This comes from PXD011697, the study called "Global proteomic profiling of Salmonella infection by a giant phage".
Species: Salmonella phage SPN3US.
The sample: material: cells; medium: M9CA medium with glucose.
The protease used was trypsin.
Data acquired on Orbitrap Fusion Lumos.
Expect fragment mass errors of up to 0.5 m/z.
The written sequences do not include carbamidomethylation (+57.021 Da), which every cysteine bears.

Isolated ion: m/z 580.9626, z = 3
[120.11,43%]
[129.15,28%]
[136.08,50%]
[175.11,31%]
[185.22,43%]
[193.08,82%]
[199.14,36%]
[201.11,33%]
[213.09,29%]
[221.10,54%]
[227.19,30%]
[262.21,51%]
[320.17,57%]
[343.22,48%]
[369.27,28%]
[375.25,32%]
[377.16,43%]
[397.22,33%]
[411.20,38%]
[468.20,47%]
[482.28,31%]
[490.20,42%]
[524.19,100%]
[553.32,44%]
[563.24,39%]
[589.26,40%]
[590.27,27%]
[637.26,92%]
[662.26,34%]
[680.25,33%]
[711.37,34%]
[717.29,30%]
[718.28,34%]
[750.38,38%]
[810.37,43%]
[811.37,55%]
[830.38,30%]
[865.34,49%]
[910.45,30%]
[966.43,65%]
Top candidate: GYVLNDITDLLFDDK
Estimated confidence: 99%
Mods: none; Precursor error: +2.4 ppm; Share of listed intensity explained: 47%; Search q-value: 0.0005; Taxon: Salmonella phage
Matched peaks:
262.21	y2
377.16	y3
524.19	y4
637.26	y5
750.38	y6
865.34	y7
966.43	y8
711.37	y12++
221.10	b2
320.17	b3
662.26	b6
129.15	y1-H2O
193.08	a2
120.11	imm F
136.08	imm Y